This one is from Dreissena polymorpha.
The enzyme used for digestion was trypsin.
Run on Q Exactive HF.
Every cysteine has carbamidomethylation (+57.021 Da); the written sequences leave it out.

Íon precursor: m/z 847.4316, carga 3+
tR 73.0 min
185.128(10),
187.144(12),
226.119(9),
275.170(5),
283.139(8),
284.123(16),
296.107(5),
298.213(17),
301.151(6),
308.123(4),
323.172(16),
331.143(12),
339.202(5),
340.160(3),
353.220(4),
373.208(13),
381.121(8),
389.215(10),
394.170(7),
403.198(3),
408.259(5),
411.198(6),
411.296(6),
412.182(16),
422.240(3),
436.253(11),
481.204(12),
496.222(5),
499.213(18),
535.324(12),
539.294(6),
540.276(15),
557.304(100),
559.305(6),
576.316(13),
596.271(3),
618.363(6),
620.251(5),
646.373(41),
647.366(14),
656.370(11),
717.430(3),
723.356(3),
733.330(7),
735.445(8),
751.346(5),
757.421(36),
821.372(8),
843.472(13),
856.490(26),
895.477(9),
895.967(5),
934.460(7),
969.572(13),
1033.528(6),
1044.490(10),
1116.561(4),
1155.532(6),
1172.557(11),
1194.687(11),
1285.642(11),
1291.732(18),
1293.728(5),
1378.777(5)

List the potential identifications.
#1 GLCYGSLPGEQSPPQLVTVPANGAK: 0.99

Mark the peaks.
275.170 [y3], 389.215 [y4], 557.304 [y6], 656.370 [y7], 757.421 [y8], 856.490 [y9], 969.572 [y10], 1194.687 [y12], 1291.732 [y13], 646.373 [y13^2], 1378.777 [y14], 895.477 [y18^2], 331.143 [b3], 751.346 [b7], 540.276 [y6-NH3], 620.251 [b6-H2O], 733.330 [b7-H2O], 226.119 [int PQ], 283.139 [int PAN], 284.123 [int PGE], 308.123 [int YGS], 323.172 [int PPQ], 339.202 [int PQL], 340.160 [int PANG], 381.121 [int CYG], 411.198 [int PANGA], 412.182 [int PGEQ], 436.253 [int PPQL], 499.213 [int PGEQS], 535.324 [int PPQLV], 596.271 [int PGEQSP]

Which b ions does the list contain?
b3 and b7.

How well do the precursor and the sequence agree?
Using the theoretical m/z of 847.4320, one obtains an error of -0.4 ppm.

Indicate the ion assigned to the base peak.
m/z 557.304 is y6: the last 6 residues (PANGAK), charge 1+.